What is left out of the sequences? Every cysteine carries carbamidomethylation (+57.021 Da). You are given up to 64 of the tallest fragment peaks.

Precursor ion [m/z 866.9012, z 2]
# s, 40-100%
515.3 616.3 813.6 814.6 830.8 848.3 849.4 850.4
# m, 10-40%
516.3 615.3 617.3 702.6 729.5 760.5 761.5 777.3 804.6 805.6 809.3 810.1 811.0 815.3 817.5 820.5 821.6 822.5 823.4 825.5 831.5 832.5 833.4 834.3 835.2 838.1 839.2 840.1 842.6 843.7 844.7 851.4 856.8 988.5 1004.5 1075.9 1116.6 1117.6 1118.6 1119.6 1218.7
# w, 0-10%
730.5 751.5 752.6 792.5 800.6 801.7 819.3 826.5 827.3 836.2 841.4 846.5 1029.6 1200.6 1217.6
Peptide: NPCQDP(ox)YILTPENR (prob. 0.70)
Peak assignments:
ion	m/z
y4	515.3
y4 isotope	516.3
b5	615.3
y5	616.3
y5 isotope	617.3
y6	729.5
y6 isotope	730.5
y7-NH3	825.5
y7-NH3 isotope	826.5
y7	842.6
b8	1004.5
b9	1117.6
y9	1118.6
y9 isotope	1119.6
b10	1218.7

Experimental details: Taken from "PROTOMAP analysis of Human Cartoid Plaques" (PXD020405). Material from Homo sapiens was analysed. 100 µg protein extract separated on 10% SDS-PAGE; each lane cut into 22 bands, in-gel trypsin digestion; label-free LC-MS/MS on LTQ or LTQ Orbitrap Velos. The sample: material: carotid atherosclerotic plaque tissue; clinical group: carotid atherosclerosis; method: SDS-PAGE in-gel tryptic digest, label-free LC-MS/MS; fraction: gel band 1. Cleaved with trypsin. Fragmented using CID. Fragment tolerance: 0.5 m/z.